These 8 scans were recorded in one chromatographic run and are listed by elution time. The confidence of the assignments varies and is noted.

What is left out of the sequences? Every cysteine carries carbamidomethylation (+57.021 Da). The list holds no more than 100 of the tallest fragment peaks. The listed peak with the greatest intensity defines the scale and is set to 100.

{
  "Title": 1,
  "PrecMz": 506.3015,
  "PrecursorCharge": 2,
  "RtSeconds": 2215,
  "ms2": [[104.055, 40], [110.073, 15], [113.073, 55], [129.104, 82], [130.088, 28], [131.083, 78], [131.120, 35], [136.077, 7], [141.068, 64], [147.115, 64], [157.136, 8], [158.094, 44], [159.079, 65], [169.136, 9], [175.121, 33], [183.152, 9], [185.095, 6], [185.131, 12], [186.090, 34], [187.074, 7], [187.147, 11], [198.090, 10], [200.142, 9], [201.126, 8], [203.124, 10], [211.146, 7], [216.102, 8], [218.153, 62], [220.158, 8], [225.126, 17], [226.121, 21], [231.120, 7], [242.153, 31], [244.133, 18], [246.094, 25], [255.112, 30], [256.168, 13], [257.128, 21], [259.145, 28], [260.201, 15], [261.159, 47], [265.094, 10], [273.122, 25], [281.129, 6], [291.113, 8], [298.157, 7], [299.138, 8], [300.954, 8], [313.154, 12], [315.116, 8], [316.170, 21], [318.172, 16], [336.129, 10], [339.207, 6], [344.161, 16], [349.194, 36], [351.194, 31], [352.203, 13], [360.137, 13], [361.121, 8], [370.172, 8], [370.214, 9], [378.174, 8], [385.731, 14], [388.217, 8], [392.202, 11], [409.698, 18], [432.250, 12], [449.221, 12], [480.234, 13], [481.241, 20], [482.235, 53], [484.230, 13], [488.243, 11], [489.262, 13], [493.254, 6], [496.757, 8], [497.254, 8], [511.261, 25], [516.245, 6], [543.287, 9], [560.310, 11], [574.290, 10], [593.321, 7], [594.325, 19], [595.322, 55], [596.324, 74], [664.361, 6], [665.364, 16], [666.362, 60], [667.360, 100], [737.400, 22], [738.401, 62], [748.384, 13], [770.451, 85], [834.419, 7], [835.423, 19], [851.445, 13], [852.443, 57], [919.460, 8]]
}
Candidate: IQPIQGDLK
Estimated probability: 0.90
Backbone bonds with an ion: 6 of 8
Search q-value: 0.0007
Protein: Protein DltD (dltD, A0AAW8RDK0)
Measured neutral mass: 1010.588 Da
Stretches of unproven order: I1-Q2, G6-D7
Assigned peaks: [(129.104, "y1-H2O"), (130.088, "y1-NH3"), (147.115, "y1"), (225.126, "b2-NH3"), (242.153, "b2"), (260.201, "y2"), (339.207, "b3"), (385.731, "y7²⁺"), (432.250, "y4"), (543.287, "y5-NH3"), (560.310, "y5"), (770.451, "y7")]

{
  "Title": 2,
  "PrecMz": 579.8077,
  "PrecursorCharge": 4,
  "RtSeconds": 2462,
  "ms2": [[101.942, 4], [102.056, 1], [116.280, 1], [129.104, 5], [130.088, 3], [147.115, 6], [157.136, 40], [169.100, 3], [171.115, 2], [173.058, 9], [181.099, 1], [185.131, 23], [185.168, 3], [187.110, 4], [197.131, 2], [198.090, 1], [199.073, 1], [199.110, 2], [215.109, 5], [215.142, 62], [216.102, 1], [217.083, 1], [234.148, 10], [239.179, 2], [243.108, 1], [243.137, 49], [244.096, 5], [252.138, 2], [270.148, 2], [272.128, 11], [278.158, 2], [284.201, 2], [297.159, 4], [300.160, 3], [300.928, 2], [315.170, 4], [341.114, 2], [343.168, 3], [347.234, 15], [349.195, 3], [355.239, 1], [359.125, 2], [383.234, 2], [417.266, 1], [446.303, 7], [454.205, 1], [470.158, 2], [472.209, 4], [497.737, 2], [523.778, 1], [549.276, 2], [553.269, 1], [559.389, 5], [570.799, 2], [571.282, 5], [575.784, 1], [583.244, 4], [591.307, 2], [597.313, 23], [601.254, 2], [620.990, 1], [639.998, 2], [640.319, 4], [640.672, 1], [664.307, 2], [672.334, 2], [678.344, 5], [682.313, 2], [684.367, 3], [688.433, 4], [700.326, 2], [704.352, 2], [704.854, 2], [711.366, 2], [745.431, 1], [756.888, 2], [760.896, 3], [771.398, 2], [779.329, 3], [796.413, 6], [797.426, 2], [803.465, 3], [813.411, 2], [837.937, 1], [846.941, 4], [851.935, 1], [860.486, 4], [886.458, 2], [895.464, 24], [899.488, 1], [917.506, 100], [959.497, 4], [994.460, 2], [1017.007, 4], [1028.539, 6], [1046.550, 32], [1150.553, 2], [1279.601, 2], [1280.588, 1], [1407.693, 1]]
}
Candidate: ALVDGAPTAIKEGVSKDDAEAMK
Estimated probability: 0.50
Close rivals: ALVDGAPTALKEGVSKDDAEAMK [0.50]
Measured neutral mass: 2315.202 Da
Assigned peaks, taking the likeliest candidate: [(102.056, "Imm-E"), (129.104, "y1-H2O"), (130.088, "y1-NH3"), (147.115, "y1"), (157.136, "a2"), (185.131, "b2"), (244.096, "DGA internal"), (252.138, "APT-H2O internal"), (270.148, "APT internal"), (272.128, "VDG internal"), (278.158, "y2"), (284.201, "b3"), (297.159, "KEG-H2O internal"), (315.170, "KEG internal"), (343.168, "VDGA internal"), (349.195, "y3"), (383.234, "PTAI internal"), (497.737, "y9²⁺"), (549.276, "y5"), (575.784, "y11²⁺"), (597.313, "y17³⁺"), (620.990, "y18³⁺"), (639.998, "y19³⁺"), (664.307, "y6"), (678.344, "y20³⁺"), (704.352, "y13²⁺"), (704.854, "y13²⁺ iso1"), (711.366, "y21³⁺"), (760.896, "y14²⁺"), (779.329, "y7"), (796.413, "y15²⁺"), (837.937, "y16-H2O²⁺"), (846.941, "y16²⁺"), (886.458, "y17-H2O²⁺"), (895.464, "y17²⁺"), (959.497, "y19²⁺"), (994.460, "y9"), (1017.007, "y20²⁺"), (1150.553, "y11"), (1279.601, "y12"), (1407.693, "y13")]
Another precursor seems to contribute: IEGGDELVLSK [z=2] - y2 234.148, b2 243.137, b3 300.160, y3 347.234, y4 446.303, b5 472.209, y5 559.389, b6 601.254, y6 688.433, y7 803.465, b8 813.411, y8 860.486, y9 917.506, y10 1046.550

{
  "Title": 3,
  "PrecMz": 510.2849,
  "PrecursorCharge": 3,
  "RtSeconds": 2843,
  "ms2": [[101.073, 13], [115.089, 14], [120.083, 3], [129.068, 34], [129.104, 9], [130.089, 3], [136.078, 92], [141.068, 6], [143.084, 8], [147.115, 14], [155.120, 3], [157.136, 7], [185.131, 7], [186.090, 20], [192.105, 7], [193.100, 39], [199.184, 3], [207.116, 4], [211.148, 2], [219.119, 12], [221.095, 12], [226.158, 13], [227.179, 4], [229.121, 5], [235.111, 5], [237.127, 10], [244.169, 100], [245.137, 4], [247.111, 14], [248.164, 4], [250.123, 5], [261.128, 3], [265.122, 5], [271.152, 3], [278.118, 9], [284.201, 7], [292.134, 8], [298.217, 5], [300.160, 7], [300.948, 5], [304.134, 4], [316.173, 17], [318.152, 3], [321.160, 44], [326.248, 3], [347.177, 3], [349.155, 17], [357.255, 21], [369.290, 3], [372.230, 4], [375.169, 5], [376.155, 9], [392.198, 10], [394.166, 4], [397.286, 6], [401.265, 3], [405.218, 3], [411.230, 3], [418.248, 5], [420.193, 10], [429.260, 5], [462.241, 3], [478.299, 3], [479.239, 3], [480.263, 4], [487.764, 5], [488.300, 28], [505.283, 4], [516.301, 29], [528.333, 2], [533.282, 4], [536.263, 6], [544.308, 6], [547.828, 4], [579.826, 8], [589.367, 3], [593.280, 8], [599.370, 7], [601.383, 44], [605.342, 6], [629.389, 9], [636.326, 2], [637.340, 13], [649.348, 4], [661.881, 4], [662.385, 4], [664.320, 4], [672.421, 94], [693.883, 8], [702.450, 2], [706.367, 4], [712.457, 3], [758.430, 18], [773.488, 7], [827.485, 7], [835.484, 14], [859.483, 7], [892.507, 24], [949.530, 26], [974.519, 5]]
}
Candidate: AALDALM[Oxidation]DIARPQK
Estimated probability: 0.90
Backbone bonds with an ion: 11 of 13
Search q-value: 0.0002
Protein: Bifunctional protein PyrR (pyrR, A0A4R9CFH5)
Measured neutral mass: 1527.833 Da
Stretches of unproven order: P12-Q13
Assigned peaks: [(101.073, "Imm-Q"), (115.089, "a2"), (129.104, "y1-H2O"), (130.089, "y1-NH3"), (143.084, "b2"), (147.115, "y1"), (372.230, "y3"), (487.764, "y8²⁺"), (528.333, "y4"), (544.308, "y9²⁺"), (547.828, "y10-CH4SO²⁺"), (579.826, "y10²⁺"), (599.370, "y5"), (605.342, "y11-CH4SO²⁺"), (637.340, "y11²⁺"), (661.881, "y12-CH4SO²⁺"), (662.385, "y12-CH4SO²⁺ iso1"), (693.883, "y12²⁺"), (712.457, "y6"), (827.485, "y7"), (974.519, "y8")]
Another precursor seems to contribute: AGGYAIMLPK [z=2] - b2 129.068, b3 186.090, y2 244.169, b4 349.155, y3 357.255, b5 420.193, y4 488.300, b6 533.282, y5 601.383, b7 664.320, y6 672.421, y7 835.484, y8 892.507, y9 949.530

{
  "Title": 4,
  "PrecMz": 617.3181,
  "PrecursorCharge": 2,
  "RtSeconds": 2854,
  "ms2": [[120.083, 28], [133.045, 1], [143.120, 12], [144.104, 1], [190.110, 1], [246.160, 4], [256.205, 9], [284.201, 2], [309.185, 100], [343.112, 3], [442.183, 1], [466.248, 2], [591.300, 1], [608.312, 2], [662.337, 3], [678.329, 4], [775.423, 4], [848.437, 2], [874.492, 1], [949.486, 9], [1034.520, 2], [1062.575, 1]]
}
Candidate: QACVLAVMDAR
Estimated probability: 0.90
Backbone bonds with an ion: 6 of 10
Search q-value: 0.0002
Protein: Acetyl-coenzyme A carboxylase carboxyl transferase subunit beta (accD, A0AAW8REC1)
Measured neutral mass: 1232.622 Da
Stretches of unproven order: Q1-A2, V7-D9, A10-R11
Assigned peaks: [(133.045, "Imm-C(cam)"), (246.160, "y2"), (343.112, "b3-NH3"), (442.183, "b4-NH3"), (591.300, "y5"), (608.312, "p-H2O²⁺"), (662.337, "y6"), (775.423, "y7"), (874.492, "y8"), (1034.520, "y9")]

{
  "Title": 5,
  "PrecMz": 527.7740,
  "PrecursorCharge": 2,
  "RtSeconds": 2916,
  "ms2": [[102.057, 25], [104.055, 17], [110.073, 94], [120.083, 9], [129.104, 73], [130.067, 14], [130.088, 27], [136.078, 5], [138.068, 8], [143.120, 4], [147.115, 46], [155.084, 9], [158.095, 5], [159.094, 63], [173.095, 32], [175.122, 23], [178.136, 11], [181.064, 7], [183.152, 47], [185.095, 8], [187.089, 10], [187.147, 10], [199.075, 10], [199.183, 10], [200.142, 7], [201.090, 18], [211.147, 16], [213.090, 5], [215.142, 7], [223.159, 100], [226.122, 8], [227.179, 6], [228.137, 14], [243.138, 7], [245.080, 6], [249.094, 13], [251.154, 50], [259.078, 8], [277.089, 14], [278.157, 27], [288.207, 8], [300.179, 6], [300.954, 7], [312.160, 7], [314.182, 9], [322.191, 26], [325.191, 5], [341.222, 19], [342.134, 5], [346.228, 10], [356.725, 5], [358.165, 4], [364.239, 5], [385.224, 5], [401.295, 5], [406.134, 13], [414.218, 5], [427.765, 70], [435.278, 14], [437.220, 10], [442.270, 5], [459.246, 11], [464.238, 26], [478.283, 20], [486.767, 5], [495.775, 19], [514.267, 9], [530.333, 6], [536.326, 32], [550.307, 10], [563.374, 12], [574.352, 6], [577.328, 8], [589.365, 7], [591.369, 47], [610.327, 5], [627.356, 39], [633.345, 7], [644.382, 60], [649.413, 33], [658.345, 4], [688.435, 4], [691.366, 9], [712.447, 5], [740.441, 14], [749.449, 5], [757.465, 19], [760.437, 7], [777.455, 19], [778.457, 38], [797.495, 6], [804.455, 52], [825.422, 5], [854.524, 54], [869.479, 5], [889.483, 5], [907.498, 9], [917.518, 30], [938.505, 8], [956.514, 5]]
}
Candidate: M[Oxidation]EELTFLR
Estimated probability: 0.90
Backbone bonds with an ion: 7 of 7
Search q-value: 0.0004
Protein: UDP-N-acetylenolpyruvoylglucosamine reductase (murB, A0A2R8A315)
Measured neutral mass: 1053.533 Da
Stretches of unproven order: none
Assigned peaks: [(102.057, "Imm-E"), (104.055, "Imm-M"), (120.083, "Imm-F"), (158.095, "y1-NH3"), (175.122, "y1"), (213.090, "b2-CH4SO"), (249.094, "a2"), (259.078, "b2-H2O"), (277.089, "b2"), (288.207, "y2"), (342.134, "b3-CH4SO"), (406.134, "b3"), (435.278, "y3"), (495.775, "p-CH4SO²⁺"), (536.326, "y4"), (649.413, "y5"), (778.457, "y6"), (889.483, "y7-H2O"), (907.498, "y7")]
Another precursor seems to contribute: HILNIWMK [z=2] - y1 147.115, b2 251.154, y2 278.157, b3 364.239, y3 464.238, b4 478.283, y4 577.328, b5 591.369, y5 691.366, b6 777.455, y6 804.455

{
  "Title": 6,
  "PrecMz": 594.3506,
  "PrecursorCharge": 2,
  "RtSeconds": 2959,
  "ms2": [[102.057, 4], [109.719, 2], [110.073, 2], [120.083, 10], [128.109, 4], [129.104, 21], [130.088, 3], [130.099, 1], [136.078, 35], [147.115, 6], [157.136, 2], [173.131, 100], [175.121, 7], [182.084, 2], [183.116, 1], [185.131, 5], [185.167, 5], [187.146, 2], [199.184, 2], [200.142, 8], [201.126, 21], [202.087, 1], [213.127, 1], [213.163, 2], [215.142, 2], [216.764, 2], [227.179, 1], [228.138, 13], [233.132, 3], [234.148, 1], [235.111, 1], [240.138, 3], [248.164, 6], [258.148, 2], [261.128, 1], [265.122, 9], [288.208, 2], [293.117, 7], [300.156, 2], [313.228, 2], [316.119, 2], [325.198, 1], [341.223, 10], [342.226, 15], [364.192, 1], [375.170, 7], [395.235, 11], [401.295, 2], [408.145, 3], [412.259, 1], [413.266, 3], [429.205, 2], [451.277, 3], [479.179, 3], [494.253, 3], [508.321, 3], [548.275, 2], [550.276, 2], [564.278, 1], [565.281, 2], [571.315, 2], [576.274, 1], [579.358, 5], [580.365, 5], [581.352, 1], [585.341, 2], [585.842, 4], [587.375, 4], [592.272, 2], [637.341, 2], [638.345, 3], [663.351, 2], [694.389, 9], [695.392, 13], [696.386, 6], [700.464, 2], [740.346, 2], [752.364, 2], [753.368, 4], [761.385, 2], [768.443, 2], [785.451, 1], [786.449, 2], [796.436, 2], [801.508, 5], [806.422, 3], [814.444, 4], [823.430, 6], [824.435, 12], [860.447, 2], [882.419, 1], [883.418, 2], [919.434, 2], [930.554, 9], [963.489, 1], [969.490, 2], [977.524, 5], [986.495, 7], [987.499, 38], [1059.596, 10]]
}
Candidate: KEETLWLIR
Estimated probability: 0.90
Backbone bonds with an ion: 8 of 8
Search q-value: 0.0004
Protein: LysR family transcriptional regulator (CKN69_12705, A0A2R8A290)
Measured neutral mass: 1186.687 Da
Stretches of unproven order: none
Assigned peaks: [(102.057, "Imm-E"), (175.121, "y1"), (240.138, "b2-H2O"), (258.148, "b2"), (288.208, "y2"), (401.295, "y3"), (585.341, "p-H2O²⁺"), (585.842, "p-NH3²⁺"), (587.375, "y4"), (700.464, "y5"), (801.508, "y6"), (930.554, "y7"), (1059.596, "y8")]

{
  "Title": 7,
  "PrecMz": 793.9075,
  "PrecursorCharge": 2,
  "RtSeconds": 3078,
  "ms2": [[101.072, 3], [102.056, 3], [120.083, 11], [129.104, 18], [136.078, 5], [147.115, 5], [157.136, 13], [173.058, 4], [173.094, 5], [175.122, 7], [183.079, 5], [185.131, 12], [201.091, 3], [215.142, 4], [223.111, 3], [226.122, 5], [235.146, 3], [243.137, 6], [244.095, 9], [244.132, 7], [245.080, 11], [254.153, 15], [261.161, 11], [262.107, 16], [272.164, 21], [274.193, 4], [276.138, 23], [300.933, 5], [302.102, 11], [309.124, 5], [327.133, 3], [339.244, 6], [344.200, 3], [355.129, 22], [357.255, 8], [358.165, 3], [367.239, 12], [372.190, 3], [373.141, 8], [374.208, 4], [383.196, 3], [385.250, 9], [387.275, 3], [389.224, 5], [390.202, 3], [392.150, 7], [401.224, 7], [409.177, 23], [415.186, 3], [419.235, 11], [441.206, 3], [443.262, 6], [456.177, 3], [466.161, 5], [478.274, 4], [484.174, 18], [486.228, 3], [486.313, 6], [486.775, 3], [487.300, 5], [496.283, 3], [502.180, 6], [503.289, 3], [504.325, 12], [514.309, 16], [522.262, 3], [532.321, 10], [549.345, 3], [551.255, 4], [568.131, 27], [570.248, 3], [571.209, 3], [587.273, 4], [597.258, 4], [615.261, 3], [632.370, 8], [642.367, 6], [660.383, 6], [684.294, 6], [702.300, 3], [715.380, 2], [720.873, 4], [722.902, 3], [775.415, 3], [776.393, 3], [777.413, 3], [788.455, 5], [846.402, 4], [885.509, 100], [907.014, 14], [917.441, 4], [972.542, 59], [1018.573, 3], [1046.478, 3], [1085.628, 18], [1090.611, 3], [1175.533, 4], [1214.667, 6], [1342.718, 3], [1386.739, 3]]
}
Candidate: EAGDELSPGVNMLVR
Estimated probability: 0.99
Backbone bonds with an ion: 10 of 14
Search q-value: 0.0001
Measured neutral mass: 1585.800 Da
Stretches of unproven order: E1-A2, G3-D4, G9-V10, N11-M12
Assigned peaks: [(102.056, "a1"), (173.094, "a2"), (175.122, "y1"), (183.079, "b2-H2O"), (201.091, "b2"), (244.095, "AGD internal"), (254.153, "PGV internal"), (274.193, "y2"), (302.102, "GDE internal"), (355.129, "b4-H2O"), (358.165, "DEL internal"), (373.141, "b4"), (387.275, "y3"), (415.186, "GDEL internal"), (443.262, "y8²⁺"), (484.174, "b5-H2O"), (486.775, "y9²⁺"), (502.180, "b5"), (587.273, "a6"), (597.258, "b6-H2O"), (615.261, "b6"), (632.370, "y5"), (684.294, "b7-H2O"), (702.300, "b7"), (720.873, "y14-NH3²⁺"), (788.455, "y7"), (885.509, "y8"), (972.542, "y9"), (1085.628, "y10"), (1214.667, "y11"), (1386.739, "y13")]

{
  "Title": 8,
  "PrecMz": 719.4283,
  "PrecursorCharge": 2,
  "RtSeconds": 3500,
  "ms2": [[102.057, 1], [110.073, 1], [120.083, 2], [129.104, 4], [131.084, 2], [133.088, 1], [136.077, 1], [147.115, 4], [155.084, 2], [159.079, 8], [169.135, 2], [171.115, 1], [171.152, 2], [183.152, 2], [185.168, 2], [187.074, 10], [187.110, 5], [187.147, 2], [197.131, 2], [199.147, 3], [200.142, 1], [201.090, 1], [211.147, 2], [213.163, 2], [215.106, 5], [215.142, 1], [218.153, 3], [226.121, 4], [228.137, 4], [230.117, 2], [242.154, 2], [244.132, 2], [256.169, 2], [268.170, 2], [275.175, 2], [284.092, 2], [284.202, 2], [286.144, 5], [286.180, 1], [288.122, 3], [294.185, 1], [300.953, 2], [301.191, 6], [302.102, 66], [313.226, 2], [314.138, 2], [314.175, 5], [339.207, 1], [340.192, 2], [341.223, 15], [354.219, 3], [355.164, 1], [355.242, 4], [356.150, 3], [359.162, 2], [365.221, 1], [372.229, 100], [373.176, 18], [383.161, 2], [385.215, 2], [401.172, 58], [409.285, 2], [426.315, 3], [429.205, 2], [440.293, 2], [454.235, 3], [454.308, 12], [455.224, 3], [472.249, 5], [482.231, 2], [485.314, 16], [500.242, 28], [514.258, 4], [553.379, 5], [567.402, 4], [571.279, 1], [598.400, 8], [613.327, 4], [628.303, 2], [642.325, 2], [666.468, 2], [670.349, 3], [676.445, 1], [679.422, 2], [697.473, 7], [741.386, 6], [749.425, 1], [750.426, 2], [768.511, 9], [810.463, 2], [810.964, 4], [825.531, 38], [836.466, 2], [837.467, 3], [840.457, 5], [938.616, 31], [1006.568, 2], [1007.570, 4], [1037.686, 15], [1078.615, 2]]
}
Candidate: DADVVIGAVLIPGAK
Estimated probability: 0.99
Backbone bonds with an ion: 13 of 14
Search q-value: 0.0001
Protein: Alanine dehydrogenase (ald, A0AAW8RA40)
Measured neutral mass: 1436.842 Da
Stretches of unproven order: D1-A2
Assigned peaks: [(129.104, "y1-H2O"), (147.115, "y1"), (155.084, "PG internal"), (159.079, "a2"), (171.115, "IG internal"), (171.152, "VV-CO internal"), (183.152, "IP-CO internal"), (185.168, "VI-CO internal"), (187.074, "b2"), (187.110, "DV-CO internal"), (199.147, "VV internal"), (200.142, "y2-H2O"), (211.147, "IP internal"), (213.163, "VI internal"), (215.106, "DV internal"), (218.153, "y2"), (226.121, "PGA internal"), (228.137, "GAV internal"), (242.154, "IGA internal"), (268.170, "IPG internal"), (275.175, "y3"), (284.092, "b3-H2O"), (284.202, "AVL internal"), (286.144, "ADV internal"), (302.102, "b3"), (314.175, "DVV internal"), (339.207, "IPGA internal"), (341.223, "VIGA internal"), (354.219, "y4-H2O"), (372.229, "y4"), (373.176, "a4"), (383.161, "b4-H2O"), (385.215, "ADVV internal"), (401.172, "b4"), (472.249, "a5"), (482.231, "b5-H2O"), (485.314, "y5"), (500.242, "b5"), (598.400, "y6"), (613.327, "b6"), (670.349, "b7"), (697.473, "y7"), (741.386, "b8"), (768.511, "y8"), (825.531, "y9"), (840.457, "b9"), (938.616, "y10"), (1037.686, "y11")]

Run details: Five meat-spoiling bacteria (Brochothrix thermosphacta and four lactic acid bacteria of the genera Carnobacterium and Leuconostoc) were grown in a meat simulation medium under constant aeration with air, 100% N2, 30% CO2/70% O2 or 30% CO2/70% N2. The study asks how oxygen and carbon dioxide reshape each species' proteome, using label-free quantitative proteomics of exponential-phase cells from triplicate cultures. Sample conditions: material: bacterial cells; medium: meat simulation medium; time: exponential growth phase. The digestion used trypsin. MS2 spectra: HCD, acquired on Q Exactive HF-X.